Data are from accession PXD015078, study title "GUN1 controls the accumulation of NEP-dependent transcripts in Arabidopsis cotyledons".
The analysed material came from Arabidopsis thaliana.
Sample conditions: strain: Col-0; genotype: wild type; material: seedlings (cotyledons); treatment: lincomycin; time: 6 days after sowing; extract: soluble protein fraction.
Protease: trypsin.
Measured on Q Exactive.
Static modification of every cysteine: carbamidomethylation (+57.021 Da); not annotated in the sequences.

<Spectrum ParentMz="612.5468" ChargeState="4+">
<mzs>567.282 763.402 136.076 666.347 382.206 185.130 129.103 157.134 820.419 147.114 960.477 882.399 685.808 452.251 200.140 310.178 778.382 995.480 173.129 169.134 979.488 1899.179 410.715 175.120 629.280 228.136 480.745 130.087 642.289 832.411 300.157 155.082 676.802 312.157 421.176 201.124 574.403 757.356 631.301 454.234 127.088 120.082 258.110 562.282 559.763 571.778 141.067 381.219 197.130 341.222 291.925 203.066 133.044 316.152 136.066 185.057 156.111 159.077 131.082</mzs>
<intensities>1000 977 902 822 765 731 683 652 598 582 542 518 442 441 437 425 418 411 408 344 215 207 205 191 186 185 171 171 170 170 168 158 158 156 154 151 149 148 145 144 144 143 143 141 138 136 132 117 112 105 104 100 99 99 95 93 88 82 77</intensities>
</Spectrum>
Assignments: y1+ = 147.114, y2+ = 310.178, y3+ = 381.219, y4+ = 452.251, y5+ = 567.282, y6+ = 666.347, y7+ = 763.402, y7++ = 382.206, y8+ = 820.419, y8++ = 410.715, b2+ = 185.130, b3+ = 300.157, b11++ = 562.282, b12++ = 642.289, b13++ = 685.808, y1-H2O+ = 129.103, y1-NH3+ = 130.087, y10-H2O+ = 960.477, y10-H2O++ = 480.745, b13-H2O++ = 676.802, b18-H2O++ = 882.399, a2+ = 157.134, int. GP-CO = 127.088, int. GT-CO = 131.082, int. GT-H2O = 141.067, int. GP = 155.082, int. GT = 159.077, int. PV-CO = 169.134, int. DS-H2O = 185.057, int. PV = 197.130, int. DS = 203.066, int. DAA = 258.110, int. PVD = 312.157, int. DAAY = 421.176, int. PVDAA = 454.234, imm(C(cam)) = 133.044, imm(Y) = 136.076
First choice: LADSDGKEHVACSVGTGPVDAAYK [0.99]
Calculated monoisotopic mass: 2446.1435 Da; Precursor mass error: +6.0 ppm; Explained intensity: 75%; Observed mass: 2446.158 Da; Stretches of unproven order: L1-A2, S4-A11, V14-T16